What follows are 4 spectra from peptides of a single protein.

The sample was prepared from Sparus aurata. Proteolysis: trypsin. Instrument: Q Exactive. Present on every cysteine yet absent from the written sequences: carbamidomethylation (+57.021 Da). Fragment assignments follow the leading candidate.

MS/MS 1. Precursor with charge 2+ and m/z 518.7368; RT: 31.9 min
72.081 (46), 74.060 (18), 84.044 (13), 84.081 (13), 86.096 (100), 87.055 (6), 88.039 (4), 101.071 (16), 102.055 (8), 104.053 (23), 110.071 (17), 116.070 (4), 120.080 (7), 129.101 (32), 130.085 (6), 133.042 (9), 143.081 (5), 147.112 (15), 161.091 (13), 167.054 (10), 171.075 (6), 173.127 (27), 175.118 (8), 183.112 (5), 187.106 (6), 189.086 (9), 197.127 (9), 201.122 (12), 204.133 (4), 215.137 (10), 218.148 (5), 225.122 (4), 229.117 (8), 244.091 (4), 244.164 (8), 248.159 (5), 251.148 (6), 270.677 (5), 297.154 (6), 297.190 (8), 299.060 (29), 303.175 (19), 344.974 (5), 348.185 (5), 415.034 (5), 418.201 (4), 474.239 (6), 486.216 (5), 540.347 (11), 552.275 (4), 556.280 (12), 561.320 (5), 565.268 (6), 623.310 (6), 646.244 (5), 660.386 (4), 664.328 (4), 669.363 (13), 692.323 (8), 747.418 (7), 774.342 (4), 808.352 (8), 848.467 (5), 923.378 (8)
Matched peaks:
175.118 y1
303.175 y2
418.201 y3
565.268 y4
808.352 y6
923.378 y7
229.117 b2
201.122 a2
84.044 imm. E-H2O
86.096 imm. L/I
87.055 imm. N
88.039 imm. D
101.071 imm. Q
102.055 imm. E
120.080 imm. F
First choice: IDNEFDQR
Confidence: 0.99

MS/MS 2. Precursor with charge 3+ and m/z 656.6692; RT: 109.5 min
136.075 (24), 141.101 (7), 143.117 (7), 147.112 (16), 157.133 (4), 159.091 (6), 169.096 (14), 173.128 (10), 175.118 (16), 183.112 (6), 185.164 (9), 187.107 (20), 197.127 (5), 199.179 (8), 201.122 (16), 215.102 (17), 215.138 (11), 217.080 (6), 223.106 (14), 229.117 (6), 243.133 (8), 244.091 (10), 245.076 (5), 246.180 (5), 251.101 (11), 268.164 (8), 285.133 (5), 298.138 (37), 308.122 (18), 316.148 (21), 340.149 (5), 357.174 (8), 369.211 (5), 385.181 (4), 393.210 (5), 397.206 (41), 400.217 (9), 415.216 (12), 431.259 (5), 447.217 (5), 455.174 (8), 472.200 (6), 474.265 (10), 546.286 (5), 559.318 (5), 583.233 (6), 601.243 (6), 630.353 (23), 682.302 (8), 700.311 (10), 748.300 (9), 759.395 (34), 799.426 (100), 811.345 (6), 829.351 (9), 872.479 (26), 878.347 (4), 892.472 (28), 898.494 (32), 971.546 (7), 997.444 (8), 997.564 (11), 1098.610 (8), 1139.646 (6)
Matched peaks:
147.112 y1
246.180 y2
431.259 y4
559.318 y5
630.353 y6
759.395 y7
872.479 y8
971.546 y9
1139.646 y11
245.076 b2
601.243 b5
700.311 b6
829.351 b7
997.444 b9
340.149 b3-H2O
455.174 b4-H2O
583.233 b5-H2O
682.302 b6-H2O
811.345 b7-H2O
217.080 a2
268.164 internal-PAV
298.138 internal-EPA
357.174 internal-LDQ
385.181 internal-AQNA
397.206 internal-VEPA
472.200 internal-DLDQ
First choice: EDLDQVEPAVIEAQNAVK
Confidence: 0.99
Likely co-fragmented peptide: DVTVVPIDIADR/2 at m/z 656.86, with y1 175.118, b2 215.102, b3 316.148, b4 415.216, y4 474.265, y7 799.426, y8 898.494, y9 997.564, y10 1098.610

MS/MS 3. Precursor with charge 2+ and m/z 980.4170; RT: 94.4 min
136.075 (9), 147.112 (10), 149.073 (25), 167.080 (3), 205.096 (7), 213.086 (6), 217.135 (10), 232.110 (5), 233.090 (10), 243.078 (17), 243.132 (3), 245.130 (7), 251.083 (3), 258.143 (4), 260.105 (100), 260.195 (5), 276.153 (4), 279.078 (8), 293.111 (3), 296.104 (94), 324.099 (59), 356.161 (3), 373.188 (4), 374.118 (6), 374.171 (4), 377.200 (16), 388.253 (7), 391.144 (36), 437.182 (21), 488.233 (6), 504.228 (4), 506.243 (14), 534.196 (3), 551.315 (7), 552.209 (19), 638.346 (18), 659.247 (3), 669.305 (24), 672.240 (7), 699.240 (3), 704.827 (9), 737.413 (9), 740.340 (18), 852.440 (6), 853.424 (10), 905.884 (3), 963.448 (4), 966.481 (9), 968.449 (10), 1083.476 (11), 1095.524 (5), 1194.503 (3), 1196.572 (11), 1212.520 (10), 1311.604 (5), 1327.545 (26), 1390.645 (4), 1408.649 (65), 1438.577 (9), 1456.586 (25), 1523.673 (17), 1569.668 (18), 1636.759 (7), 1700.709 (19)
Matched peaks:
147.112 y1
276.153 y2
377.200 y3
506.243 y4
669.305 y5
740.340 y6
853.424 y7
968.449 y8
1083.476 y9
1212.520 y10
1327.545 y11
1456.586 y12
1569.668 y13
1700.709 y14
260.105 b2
391.144 b3
504.228 b4
258.143 y2-H2O
488.233 y4-H2O
1194.503 y10-H2O
1438.577 y12-H2O
905.884 y15-H2O 2+
243.078 b2-NH3
374.118 b3-NH3
232.110 a2
217.135 internal-ML-CO
243.132 internal-LE
245.130 internal-ML
293.111 internal-YE
356.161 internal-MLE-H2O
373.188 internal-QML
374.171 internal-MLE
136.075 imm. Y
First choice: MQMLEDEDDLAYETEK
Confidence: 0.99
Likely co-fragmented peptide: CYLDPDTENDVSYGALK/2 at m/z 980.44, with y2 260.195, b2 324.099, y4 388.253, b3 437.182, y5 551.315, b4 552.209, y6 638.346, y7 737.413, y8 852.440, y9 966.481, y10 1095.524, y11 1196.572, y12 1311.604, y13 1408.649, y14 1523.673, y15 1636.759

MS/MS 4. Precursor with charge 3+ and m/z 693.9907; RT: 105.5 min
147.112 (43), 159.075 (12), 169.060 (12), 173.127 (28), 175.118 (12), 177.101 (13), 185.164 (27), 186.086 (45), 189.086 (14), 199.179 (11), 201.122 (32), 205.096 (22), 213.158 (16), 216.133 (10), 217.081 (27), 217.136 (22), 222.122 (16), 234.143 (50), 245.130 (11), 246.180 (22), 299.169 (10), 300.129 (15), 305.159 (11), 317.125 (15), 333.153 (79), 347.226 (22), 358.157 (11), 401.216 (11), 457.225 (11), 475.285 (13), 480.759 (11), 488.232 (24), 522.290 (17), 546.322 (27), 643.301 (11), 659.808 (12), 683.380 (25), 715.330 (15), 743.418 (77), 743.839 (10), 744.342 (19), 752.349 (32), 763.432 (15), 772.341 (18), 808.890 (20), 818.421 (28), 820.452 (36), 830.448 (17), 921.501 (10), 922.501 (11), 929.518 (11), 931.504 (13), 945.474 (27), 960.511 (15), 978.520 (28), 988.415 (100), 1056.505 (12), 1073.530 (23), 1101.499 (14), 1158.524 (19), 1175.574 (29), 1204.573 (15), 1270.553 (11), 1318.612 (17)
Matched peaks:
147.112 y1
234.143 y2
347.226 y3
475.285 y4
546.322 y5
683.380 y6
830.448 y7
945.474 y8
1073.530 y9
1204.573 y10
1318.612 y11
659.808 y11 2+
752.349 y13 2+
808.890 y14 2+
205.096 b2
333.153 b3
216.133 y2-H2O
1056.505 y9-NH3
715.330 y12-NH3 2+
743.839 y13-NH3 2+
744.342 b7-H2O
177.101 a2
305.159 a3
299.169 internal-LGQ
300.129 internal-GQN
317.125 internal-GQM
First choice: FGQMLGQNMQDFHAQISK
Confidence: 0.90
Likely co-fragmented peptide: TDELREEDIGTGAGLFEVK/3 at m/z 693.68, with b2 217.081, y2 246.180, y4 522.290, y7 763.432, y8 820.452, y9 921.501, y10 978.520, b8 988.415, b9 1101.499, b10 1158.524

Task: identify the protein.
Cytoplasmic dynein 1 heavy chain 1 (DYNC1H1, A0A671V6I0).